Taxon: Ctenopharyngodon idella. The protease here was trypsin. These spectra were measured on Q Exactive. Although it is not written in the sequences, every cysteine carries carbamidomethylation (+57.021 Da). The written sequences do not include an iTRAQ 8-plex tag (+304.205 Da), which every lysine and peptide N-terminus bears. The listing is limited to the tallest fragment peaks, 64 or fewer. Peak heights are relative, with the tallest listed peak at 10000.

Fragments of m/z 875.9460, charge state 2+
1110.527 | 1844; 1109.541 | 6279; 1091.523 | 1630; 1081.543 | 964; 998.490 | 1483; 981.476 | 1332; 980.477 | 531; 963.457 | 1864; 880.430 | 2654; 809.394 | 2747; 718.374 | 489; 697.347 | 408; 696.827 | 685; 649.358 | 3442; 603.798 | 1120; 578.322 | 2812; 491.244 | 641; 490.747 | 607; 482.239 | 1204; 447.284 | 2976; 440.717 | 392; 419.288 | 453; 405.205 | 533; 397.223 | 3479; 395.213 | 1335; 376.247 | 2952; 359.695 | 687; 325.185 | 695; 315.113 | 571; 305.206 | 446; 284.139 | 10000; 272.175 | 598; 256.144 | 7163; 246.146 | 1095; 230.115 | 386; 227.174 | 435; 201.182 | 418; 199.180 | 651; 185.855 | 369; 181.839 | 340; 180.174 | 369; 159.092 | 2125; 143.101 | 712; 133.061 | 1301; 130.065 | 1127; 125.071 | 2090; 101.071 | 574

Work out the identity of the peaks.
- y1, 133.061
- y2, 246.146
- b1, 376.247
- b2, 447.284
- b3, 578.322
- b4, 649.358
- b5, 809.394
- b6, 880.430
- b7, 981.476
- b8, 1109.541
- b7-18, 963.457
- b8-18, 1091.523
- a2, 419.288
- a8, 1081.543
- int IL-28, 199.180
- int IL, 227.174
- int TQ, 230.115
- int PW-28, 256.144
- int PW, 284.139
- int PWI, 397.223
- Imm-Q, 101.071
- Imm-W, 159.092

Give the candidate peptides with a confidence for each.
AAMACATQPWILN (near certain)

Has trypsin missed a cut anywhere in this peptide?
None present.

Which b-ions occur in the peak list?
b1, b2, b3, b4, b5, b6, b7 and b8.